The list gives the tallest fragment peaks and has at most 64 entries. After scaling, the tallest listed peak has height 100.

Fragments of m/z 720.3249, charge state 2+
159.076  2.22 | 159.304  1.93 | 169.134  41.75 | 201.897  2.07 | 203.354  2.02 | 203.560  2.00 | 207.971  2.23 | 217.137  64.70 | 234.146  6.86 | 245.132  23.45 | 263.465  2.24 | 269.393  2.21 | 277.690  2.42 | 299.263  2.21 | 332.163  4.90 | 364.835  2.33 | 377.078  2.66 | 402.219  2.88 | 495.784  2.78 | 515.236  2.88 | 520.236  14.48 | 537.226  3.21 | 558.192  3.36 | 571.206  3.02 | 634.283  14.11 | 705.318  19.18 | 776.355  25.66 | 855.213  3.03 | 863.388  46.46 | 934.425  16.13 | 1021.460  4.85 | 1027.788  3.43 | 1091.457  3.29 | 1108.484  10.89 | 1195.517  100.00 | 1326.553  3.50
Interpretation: IMSSSASAANGNDSK (99%)
Molecular formula: C55H94N18O25S
Error: -0.4 ppm
Matched intensity: 79%
Backbone bonds with an ion: 11 of 14
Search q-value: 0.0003
Species: Mus musculus
Cleavage: one end was not made by the enzyme
Order not fixed by the main ion series: G11-D13, S14-K15
Fragment assignments:
159.076  2.22 [internal SA] | 159.304  1.93 [?] | 169.134  41.75 [?] | 201.897  2.07 [?] | 203.354  2.02 [?] | 203.560  2.00 [?] | 207.971  2.23 [?] | 217.137  64.70 [a2] | 234.146  6.86 [y2] | 245.132  23.45 [b2] | 263.465  2.24 [?] | 269.393  2.21 [?] | 277.690  2.42 [?] | 299.263  2.21 [?] | 332.163  4.90 [b3] | 364.835  2.33 [?] | 377.078  2.66 [?] | 402.219  2.88 [?] | 495.784  2.78 [?] | 515.236  2.88 [?] | 520.236  14.48 [y5] | 537.226  3.21 [?] | 558.192  3.36 [?] | 571.206  3.02 [?] | 634.283  14.11 [y6] | 705.318  19.18 [y7] | 776.355  25.66 [y8] | 855.213  3.03 [?] | 863.388  46.46 [y9] | 934.425  16.13 [y10] | 1021.460  4.85 [y11] | 1027.788  3.43 [?] | 1091.457  3.29 [?] | 1108.484  10.89 [y12] | 1195.517  100.00 [y13] | 1326.553  3.50 [y14]

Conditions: Biological source: Mus musculus. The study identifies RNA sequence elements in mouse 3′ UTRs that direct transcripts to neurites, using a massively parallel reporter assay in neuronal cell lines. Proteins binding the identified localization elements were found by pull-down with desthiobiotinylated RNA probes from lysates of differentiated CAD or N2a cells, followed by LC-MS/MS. Proteins were digested with trypsin. Spectra were acquired on Q Exactive HF. Peaks come from MaxQuant's processed lists, in which most multiply charged fragments are given as 1+.